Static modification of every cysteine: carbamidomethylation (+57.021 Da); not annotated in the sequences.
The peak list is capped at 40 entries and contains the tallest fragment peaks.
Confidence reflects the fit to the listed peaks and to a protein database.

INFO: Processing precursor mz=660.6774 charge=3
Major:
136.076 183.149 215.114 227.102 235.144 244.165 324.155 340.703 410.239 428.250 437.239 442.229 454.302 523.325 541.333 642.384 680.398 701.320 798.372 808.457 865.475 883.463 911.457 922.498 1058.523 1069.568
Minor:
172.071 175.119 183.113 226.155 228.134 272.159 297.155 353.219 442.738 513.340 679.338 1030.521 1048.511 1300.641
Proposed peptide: LNSDRDPLFGGGAPEPLPK
Estimated confidence: 99%
Alternatives: -
Mods: none; Molecular formula: C88H138N24O28; Calculated monoisotopic mass: 1979.0112 Da; Share of listed intensity explained: 67%; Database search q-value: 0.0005; Termini: one end was not made by the enzyme
Matched peaks:
| m/z | ion |
|---|---|
| 172.071 | GGG internal |
| 226.155 | y2-H2O |
| 227.102 | PE internal |
| 228.134 | b2 |
| 244.165 | y2 |
| 297.155 | b3-H2O |
| 324.155 | PEP internal |
| 340.703 | y6++ |
| 437.239 | PEPL internal |
| 454.302 | y4 |
| 680.398 | y6 |
| 701.320 | b6 |
| 798.372 | b7 |
| 808.457 | y8 |
| 865.475 | y9 |
| 883.463 | a8 |
| 911.457 | b8 |
| 922.498 | y10 |
| 1058.523 | b9 |
| 1069.568 | y11 |

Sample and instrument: Origin (species): Phormidium sp. OSCR. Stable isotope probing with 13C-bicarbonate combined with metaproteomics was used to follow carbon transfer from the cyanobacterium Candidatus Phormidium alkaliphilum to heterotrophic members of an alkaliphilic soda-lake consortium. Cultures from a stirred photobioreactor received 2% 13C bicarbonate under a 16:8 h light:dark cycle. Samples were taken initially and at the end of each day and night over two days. Conditions of this sample: material: cell pellet; treatment: 13C-bicarbonate (2% 13C); setting: stirred photobioreactor, 16:8 h light:dark. The digesting enzyme was trypsin. Acquired on Q Exactive with HCD.